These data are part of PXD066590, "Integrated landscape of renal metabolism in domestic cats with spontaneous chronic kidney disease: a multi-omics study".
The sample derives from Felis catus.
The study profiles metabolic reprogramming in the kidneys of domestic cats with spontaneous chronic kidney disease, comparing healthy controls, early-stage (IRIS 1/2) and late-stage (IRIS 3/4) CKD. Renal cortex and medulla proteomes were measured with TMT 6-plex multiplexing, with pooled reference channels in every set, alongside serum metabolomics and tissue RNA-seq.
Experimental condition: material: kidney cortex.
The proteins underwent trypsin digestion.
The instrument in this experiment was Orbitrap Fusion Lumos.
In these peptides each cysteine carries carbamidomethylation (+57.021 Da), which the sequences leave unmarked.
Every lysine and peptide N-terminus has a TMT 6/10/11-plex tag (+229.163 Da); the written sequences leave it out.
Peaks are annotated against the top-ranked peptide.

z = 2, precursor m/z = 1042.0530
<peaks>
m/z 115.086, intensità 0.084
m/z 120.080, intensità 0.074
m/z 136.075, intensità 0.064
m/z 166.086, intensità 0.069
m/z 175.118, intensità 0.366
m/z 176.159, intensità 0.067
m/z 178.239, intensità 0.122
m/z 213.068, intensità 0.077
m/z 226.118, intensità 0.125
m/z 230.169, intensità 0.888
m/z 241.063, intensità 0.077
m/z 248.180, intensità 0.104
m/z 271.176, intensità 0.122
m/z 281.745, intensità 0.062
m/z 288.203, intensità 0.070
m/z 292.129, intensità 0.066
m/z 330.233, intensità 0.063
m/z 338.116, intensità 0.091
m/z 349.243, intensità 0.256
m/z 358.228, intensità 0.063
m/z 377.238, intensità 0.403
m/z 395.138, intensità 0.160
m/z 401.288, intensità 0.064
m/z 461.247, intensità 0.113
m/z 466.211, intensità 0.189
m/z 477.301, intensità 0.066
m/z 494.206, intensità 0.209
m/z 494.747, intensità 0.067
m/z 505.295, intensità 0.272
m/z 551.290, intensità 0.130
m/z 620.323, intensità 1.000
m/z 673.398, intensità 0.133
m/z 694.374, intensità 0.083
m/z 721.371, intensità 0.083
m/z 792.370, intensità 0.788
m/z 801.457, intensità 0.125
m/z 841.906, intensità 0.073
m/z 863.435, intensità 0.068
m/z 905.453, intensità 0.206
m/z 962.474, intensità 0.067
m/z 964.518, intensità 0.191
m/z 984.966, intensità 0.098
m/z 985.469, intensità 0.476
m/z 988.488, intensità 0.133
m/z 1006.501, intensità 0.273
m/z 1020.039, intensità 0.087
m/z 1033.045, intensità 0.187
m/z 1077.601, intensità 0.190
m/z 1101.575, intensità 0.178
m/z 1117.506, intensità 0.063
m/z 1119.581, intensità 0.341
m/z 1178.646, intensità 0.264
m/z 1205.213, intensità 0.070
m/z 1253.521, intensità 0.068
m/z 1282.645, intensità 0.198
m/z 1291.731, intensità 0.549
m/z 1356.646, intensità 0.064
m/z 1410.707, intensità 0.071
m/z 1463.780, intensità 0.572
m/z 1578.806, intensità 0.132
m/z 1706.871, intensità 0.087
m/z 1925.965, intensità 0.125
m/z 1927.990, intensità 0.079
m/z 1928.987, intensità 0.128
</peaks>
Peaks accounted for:
mz,ion
175.118,y1 +R
288.203,y2 +L
401.288,y3 +I
673.398,y6 +SNA
801.457,y7 +Q
964.518,y8 +Y
1077.601,y9 +L
1178.646,y10 +T
1291.731,y11 +L
1463.780,y13 +GD
1578.806,y14 +D
1706.871,y15 +Q
377.238,b1 +F
505.295,b2 +Q
620.323,b3 +D
792.370,b5 +GD
905.453,b6 +L
1006.501,b7 +T
1119.581,b8 +L
1282.645,b9 +Y
1410.707,b10 +Q
271.176,y2-NH3
988.488,b7-H2O
1101.575,b8-H2O
349.243,a1
477.301,a2
1033.045,parent-H2O^2+
292.129,internal-YQ
120.080,imm. F
136.075,imm. Y
230.169,tag ion
Assignment: FQDGDLTLYQSNAILR (confidence 99%)
Mods: only the fixed ones; Theoretical neutral mass: 2082.0949 Da; Error: -1.6 ppm; Matched intensity: 70%; Bond coverage: 12 of 15; From protein: glutathione transferase (GSTP1, A0ABI7Z468); Measured neutral mass: 2082.091 Da; Order taken from the database: G4-D5, S11-A13